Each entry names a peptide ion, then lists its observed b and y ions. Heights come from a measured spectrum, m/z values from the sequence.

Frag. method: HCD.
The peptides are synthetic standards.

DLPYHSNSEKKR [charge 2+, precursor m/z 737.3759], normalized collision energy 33
175.119;141 y1
229.118;42 b2
303.214;24 y2
326.171;72 b3
431.309;40 y3
493.262;329 y8^2
560.352;24 y4
574.794;81 y9^2
623.320;1000 y10^2
626.293;29 b5
647.383;25 y5
679.862;225 y11^2
761.426;75 y6
848.458;333 y7
985.517;190 y8
1148.581;78 y9
1245.633;83 y10
1299.633;21 b11

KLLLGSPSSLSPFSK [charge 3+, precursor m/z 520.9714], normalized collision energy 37
147.113;93 y1
234.145;442 y2
234.681;6 b4^2
239.637;97 y4^2
242.186;39 b2
283.153;27 y5^2
306.708;9 b6^2
339.695;4 y6^2
355.270;120 b3
381.213;195 y3
398.750;6 b8^2
468.354;130 b4
475.253;104 y9^2
478.266;1000 y4
525.376;161 b5
547.280;135 y11^2
565.298;730 y5
612.408;609 b6
660.364;23 y13^2
678.382;185 y6
709.461;9 b7
765.414;327 y7
796.493;55 b8
852.446;263 y8
883.525;112 b9
949.499;44 y9
996.609;17 b10
1093.552;5 y11

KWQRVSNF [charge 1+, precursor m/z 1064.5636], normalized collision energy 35
315.182;136 b2
367.161;60 y3
443.240;329 b3
599.341;1000 b4
622.331;271 y5
698.410;183 b5
750.389;277 y6
785.442;177 b6
899.485;723 b7
936.469;170 y7

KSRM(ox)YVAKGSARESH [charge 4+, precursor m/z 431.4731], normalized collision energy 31
156.077;435 y1
228.116;30 b5^3
243.109;88 y2
291.151;21 y8^3
314.830;27 y9^3
347.853;203 y10^3
372.175;234 y7^2
391.205;26 b6^2
402.207;193 y11^3
426.723;56 b7^2
436.223;680 y8^2
471.741;1000 y9^2
521.275;996 y10^2
528.253;30 y4
532.263;115 y14^3
599.290;45 y5
602.807;81 y11^2
686.322;59 y6
743.343;610 y7
871.438;104 y8
942.475;32 y9

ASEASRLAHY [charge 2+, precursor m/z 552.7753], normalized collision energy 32
159.076;133 b2
182.081;597 y1
288.119;95 b3
301.648;12 b6^2
319.140;339 y2
358.190;20 b7^2
359.156;24 b4
393.709;10 b8^2
409.219;109 y7^2
462.238;353 b9^2
473.741;175 y8^2
503.261;27 y4
517.257;339 y9^2
602.289;107 b6
659.362;42 y5
715.373;197 b7
746.394;214 y6
786.410;1000 b8
817.432;323 y7
923.469;137 b9
946.474;260 y8
1033.506;74 y9